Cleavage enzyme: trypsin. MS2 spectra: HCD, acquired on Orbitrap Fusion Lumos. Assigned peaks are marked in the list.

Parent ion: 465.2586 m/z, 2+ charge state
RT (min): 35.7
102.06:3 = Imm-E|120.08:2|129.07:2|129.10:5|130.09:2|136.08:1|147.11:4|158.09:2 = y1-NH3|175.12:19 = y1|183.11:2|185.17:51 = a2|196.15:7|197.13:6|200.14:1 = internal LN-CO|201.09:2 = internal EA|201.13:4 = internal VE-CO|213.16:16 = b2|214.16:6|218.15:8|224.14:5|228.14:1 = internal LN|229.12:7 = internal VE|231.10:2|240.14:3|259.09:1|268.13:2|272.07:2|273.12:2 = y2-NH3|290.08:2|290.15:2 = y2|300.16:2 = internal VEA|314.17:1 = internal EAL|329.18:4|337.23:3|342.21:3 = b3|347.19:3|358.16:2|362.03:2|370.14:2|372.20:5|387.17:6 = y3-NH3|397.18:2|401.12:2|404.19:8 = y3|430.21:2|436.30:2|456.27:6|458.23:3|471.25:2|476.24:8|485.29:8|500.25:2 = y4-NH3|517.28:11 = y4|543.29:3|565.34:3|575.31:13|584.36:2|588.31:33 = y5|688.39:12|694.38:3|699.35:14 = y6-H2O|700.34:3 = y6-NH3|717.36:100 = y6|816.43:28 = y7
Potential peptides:
1. IVEALNDR: 0.99
Modifications: none
Intensity explained: 68%
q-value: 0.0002
Measured neutral mass: 928.503 Da
Residues whose order the peaks leave open: none